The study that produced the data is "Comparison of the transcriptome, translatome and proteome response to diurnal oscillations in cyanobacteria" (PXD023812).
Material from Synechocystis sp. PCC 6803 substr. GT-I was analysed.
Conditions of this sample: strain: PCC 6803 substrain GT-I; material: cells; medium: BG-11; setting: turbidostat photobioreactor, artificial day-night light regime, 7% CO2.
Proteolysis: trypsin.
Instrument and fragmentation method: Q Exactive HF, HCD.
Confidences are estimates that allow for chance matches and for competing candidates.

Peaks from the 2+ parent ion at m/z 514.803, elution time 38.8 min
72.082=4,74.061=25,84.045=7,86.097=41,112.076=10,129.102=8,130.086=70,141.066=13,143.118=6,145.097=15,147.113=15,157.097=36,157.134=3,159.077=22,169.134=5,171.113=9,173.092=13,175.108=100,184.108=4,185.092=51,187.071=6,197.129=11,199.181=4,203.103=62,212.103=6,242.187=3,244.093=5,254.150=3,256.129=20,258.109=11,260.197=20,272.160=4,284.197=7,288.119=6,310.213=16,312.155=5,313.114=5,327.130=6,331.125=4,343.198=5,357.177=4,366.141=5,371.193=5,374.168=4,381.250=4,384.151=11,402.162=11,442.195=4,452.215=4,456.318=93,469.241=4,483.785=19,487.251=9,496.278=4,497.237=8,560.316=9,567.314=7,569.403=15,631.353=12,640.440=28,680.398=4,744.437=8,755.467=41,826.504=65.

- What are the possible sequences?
  1. TTADALPVLK [very strong, 99%]

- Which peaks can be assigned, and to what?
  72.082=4 immonium V,74.061=25 a1+,84.045=7 ?,86.097=41 immonium L/I,112.076=10 ?,129.102=8 y1-H2O+,130.086=70 y1-NH3+,141.066=13 ?,143.118=6 ?,145.097=15 internal TA-CO,147.113=15 y1+,157.097=36 ?,157.134=3 ?,159.077=22 internal AD-CO,169.134=5 internal PV-CO,171.113=9 ?,173.092=13 internal TA,175.108=100 a2+,184.108=4 ?,185.092=51 b2-H2O+,187.071=6 internal AD,197.129=11 internal PV,199.181=4 ?,203.103=62 b2+,212.103=6 ?,242.187=3 y2-H2O+,244.093=5 ?,254.150=3 ?,256.129=20 b3-H2O+,258.109=11 internal ADA,260.197=20 y2+,272.160=4 ?,284.197=7 ?,288.119=6 internal TAD,310.213=16 internal LPV,312.155=5 ?,313.114=5 ?,327.130=6 ?,331.125=4 ?,343.198=5 ?,357.177=4 ?,366.141=5 ?,371.193=5 internal ADAL,374.168=4 ?,381.250=4 internal ALPV,384.151=11 ?,402.162=11 ?,442.195=4 b5-H2O+,452.215=4 ?,456.318=93 y4+,469.241=4 ?,483.785=19 ?,487.251=9 ?,496.278=4 ?,497.237=8 ?,560.316=9 ?,567.314=7 ?,569.403=15 y5+,631.353=12 ?,640.440=28 y6+,680.398=4 ?,744.437=8 ?,755.467=41 y7+,826.504=65 y8+.

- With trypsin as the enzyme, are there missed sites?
  No.

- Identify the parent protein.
  Glutamate--ammonia ligase (glnN, P77970), residues 561 to 570.